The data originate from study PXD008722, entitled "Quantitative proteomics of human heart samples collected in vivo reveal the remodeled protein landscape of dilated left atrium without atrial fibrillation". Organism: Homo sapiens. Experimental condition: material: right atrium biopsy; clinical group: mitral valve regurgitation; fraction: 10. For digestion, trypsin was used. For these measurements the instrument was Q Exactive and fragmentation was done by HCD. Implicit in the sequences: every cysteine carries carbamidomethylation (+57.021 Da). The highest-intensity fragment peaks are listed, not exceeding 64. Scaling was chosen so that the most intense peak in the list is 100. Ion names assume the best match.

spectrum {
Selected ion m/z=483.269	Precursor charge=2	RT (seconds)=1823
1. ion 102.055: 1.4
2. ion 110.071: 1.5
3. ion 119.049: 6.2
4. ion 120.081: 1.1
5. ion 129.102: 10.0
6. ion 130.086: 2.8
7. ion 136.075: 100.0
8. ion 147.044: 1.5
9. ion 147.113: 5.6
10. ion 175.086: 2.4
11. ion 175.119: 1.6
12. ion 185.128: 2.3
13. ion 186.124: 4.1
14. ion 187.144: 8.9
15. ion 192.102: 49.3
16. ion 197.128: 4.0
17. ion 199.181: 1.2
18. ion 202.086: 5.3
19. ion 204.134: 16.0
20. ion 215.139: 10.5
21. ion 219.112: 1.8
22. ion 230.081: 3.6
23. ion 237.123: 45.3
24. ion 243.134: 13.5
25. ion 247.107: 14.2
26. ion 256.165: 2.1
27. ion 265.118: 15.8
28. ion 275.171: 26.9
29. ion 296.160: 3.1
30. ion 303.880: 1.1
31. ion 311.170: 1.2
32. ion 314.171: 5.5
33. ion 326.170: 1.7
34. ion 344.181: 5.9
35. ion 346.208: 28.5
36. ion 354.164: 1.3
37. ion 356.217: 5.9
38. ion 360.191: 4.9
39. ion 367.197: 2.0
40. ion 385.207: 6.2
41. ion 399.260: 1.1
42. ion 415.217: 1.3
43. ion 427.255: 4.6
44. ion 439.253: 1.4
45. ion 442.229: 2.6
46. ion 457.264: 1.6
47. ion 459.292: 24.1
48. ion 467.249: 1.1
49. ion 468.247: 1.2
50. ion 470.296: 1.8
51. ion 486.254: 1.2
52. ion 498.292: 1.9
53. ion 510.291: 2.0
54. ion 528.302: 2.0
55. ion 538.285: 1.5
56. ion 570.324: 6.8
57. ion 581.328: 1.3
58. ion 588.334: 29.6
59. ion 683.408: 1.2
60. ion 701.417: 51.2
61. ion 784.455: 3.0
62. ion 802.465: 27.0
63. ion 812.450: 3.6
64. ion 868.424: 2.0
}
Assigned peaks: imm(E) at 102.055; y1-H2O at 129.102; y1-NH3 at 130.086; imm(Y) at 136.075; y1 at 147.113; internal IA at 185.128; y2-H2O at 186.124; internal TL-CO at 187.144; internal TL-H2O at 197.128; y2 at 204.134; internal TL at 215.139; a2 at 237.123; internal LE at 243.134; b2-H2O at 247.107; internal IAA at 256.165; b2 at 265.118; y3 at 275.171; internal EIA-H2O at 296.160; internal EIA at 314.171; internal TLE-H2O at 326.170; internal TLE at 344.181; y4 at 346.208; internal LEI at 356.217; b3-H2O at 360.191; internal EIAA at 385.207; internal LEIA at 427.255; internal TLEI at 457.264; y5 at 459.292; y6-H2O at 570.324; y6 at 588.334; y7-H2O at 683.408; y7 at 701.417; y8-H2O at 784.455; y8 at 802.465
Sequence: YTLEIAAGK (very strong, 99%)
Chemical formula: C44H72N10O14 | Calculated mass: 964.5229 Da | Cleavages seen: 8 of 8 | Protein match: Myomesin-3 (MYOM3, Q5VTT5) | Measured neutral mass: 964.523 Da